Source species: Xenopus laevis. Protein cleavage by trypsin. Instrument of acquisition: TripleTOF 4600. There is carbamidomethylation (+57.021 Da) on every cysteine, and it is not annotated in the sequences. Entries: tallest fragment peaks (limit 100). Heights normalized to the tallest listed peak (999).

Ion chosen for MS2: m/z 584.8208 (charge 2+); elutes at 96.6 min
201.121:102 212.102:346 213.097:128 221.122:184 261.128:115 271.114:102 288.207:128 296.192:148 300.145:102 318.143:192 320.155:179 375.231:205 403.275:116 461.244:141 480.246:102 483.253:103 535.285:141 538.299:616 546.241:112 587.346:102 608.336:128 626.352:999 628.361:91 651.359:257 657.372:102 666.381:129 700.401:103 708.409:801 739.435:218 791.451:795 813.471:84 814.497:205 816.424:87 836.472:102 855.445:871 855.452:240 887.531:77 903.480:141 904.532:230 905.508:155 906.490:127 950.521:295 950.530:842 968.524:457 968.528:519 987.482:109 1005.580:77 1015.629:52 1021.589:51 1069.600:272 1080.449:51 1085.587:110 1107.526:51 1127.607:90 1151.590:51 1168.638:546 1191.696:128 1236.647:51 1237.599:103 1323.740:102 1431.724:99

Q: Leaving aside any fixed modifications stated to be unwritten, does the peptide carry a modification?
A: Yes, it carries oxidation on M4.

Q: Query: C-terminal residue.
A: Arginine, symbol R.

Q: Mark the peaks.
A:
288.21 y2 +IR
375.23 y3 +S
538.30 y4 +Y
708.41 y6 +GI
855.45 y7 +M(+15.99)
968.52 y8 +I
535.29 y9++ +T
201.12 b2 +VT
461.24 b4 +IM(+15.99)
904.53 y8-CH4SO
950.52 y8-H2O
1005.58 y9-CH4SO
296.19 b3-H2O
1168.64 parent

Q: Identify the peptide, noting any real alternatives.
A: VTIM(+15.99)GIYSIR
Reliability: 90%

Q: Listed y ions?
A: y2, y3, y4, y6, y7, y8 and y9.